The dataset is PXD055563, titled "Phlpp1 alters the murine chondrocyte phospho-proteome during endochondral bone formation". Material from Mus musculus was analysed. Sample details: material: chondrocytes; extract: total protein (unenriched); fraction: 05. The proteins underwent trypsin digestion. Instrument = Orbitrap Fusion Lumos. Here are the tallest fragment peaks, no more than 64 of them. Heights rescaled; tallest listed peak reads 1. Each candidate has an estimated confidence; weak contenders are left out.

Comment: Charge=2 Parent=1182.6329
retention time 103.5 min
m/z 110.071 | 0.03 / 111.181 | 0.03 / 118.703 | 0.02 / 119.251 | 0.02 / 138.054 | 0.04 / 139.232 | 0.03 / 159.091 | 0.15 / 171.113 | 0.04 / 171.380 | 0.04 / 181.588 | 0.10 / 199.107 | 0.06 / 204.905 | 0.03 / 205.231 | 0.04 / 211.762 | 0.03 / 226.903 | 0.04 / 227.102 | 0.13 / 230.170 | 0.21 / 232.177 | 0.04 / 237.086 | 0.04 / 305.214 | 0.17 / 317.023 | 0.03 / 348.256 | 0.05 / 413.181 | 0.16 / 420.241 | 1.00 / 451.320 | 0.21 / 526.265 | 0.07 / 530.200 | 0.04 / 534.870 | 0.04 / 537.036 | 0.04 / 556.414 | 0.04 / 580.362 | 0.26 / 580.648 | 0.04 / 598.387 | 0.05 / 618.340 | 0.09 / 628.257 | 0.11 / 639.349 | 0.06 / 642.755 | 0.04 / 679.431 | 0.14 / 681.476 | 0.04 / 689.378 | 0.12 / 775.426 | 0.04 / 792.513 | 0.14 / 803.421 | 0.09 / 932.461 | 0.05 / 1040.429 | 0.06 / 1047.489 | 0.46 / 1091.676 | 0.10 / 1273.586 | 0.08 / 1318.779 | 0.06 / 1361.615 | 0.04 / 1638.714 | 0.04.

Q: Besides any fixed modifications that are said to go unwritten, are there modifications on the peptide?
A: Yes. Mods: a TMTpro tag on the N-terminus and a TMTpro tag on K15.

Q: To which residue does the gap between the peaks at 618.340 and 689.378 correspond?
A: The spacing of 71.038 matches alanine (A), whose residue mass is 71.037.

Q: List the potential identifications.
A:
* [TMTpro]-DPTANEDPEWILVEK[TMTpro] (0.99)

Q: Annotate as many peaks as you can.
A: 159.091 immonium W, 171.113 internal-PT-CO, 199.107 internal-PT, 227.102 internal-PE, 305.214 intact tag, 413.181 internal-PEW, 420.241 b1, 451.320 y1, 526.265 internal-PEWI, 580.362 y2, 618.340 b3, 628.257 internal-PTANED, 639.349 internal-PEWIL, 679.431 y3, 689.378 b4, 775.426 a5, 792.513 y4, 803.421 b5, 932.461 b6, 1047.489 b7, 1091.676 y6, 1273.586 b9

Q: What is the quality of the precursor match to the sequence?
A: The theoretical value, m/z 1182.6326, yields a relative error of +0.3 ppm.

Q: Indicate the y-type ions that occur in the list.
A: y1, y2, y3, y4 and y6.

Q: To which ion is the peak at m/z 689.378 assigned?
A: The peak at m/z 689.378 is b4: the first 4 residues (DPTA), charge 1+.